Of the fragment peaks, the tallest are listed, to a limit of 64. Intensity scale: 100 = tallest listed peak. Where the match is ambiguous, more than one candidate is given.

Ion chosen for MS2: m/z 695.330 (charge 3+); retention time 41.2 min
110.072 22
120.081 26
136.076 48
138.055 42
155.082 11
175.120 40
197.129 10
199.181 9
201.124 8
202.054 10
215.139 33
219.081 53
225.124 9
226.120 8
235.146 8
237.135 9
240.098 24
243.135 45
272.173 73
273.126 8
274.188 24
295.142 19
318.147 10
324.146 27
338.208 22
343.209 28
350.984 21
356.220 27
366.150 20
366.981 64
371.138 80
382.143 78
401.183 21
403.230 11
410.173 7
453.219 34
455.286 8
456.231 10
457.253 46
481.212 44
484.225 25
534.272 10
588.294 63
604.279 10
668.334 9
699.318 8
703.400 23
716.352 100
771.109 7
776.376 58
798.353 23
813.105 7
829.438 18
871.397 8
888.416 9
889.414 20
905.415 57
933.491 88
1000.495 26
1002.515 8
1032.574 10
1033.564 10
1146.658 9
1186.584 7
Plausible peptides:
- AM[+15.9949]YVPGYTANGNIQMNAPR, very high
Modified residues: oxidation on M2 | Calculated mass: 2082.9615 Da | Matched intensity: 42% | Protein match: Calcium-activated chloride channel regulator 2 (CLCA2, Q9UQC9) | Residues: 709-727 | Taxon: Homo sapiens
Fragment annotation:
| m/z | ion |
|---|---|
| 136.076 | immonium Y |
| 155.082 | b2-CH4SO |
| 175.120 | y1 |
| 219.081 | b2 |
| 272.173 | y2 |
| 318.147 | b3-CH4SO |
| 343.209 | y3 |
| 382.143 | b3 |
| 410.173 | internal M[+15.9949]YV |
| 453.219 | a4 |
| 457.253 | y4 |
| 481.212 | b4 |
| 588.294 | y5 |
| 699.318 | y6-NH3 |
| 716.352 | y6 |
| 798.353 | b7 |
| 829.438 | y7 |
| 1000.495 | y9 |

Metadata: The analysed material came from Homo sapiens. These are HCD spectra.